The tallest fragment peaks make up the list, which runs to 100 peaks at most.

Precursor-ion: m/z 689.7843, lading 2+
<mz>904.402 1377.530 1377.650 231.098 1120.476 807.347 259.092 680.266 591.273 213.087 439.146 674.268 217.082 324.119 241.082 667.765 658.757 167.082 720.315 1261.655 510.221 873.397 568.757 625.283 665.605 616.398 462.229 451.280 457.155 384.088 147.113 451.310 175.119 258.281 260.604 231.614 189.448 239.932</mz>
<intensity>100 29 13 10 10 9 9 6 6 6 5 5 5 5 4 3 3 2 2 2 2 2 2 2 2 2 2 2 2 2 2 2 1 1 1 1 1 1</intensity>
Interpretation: EETDPSEEESAR
Estimated probability: 0.99
Modifications: none; Chemical formula: C53H83N15O28; Calculated monoisotopic mass: 1377.5532 Da; Bonds covered: 8 of 11; Protein: MKIAA0187 protein (Bms1, Q6ZQH0); Position in protein: 818-829; Observed mass: 1377.554 Da
Peak identities: y1 (175.119) | y4 (462.229) | y5 (591.273) | y6 (720.315) | y7 (807.347) | y8 (904.402) | y9^2 (510.221) | y10 (1120.476) | b2 (259.092) | b2-H2O (241.082) | b4-H2O (457.155) | a2 (231.098) | internal DP (213.087) | internal TD (217.082)

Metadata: Organism of origin: Mus musculus. Desthiobiotinylated in vitro transcribed RNA probes on streptavidin beads incubated with differentiated CAD or N2a cell lysate; eluates TCA-precipitated, microwave-assisted trypsin digestion; nanoAcquity UPLC with Q Exactive, HCD; MaxQuant label-free. Recorded for this sample: material: RNA pull-down eluate from differentiated neuronal cell lysate; extract: desthiobiotinylated RNA affinity purification. Proteins were cut into peptides with trypsin. Acquired on Q Exactive HF. Charge deconvolution was applied to those fragments whose charge was readable.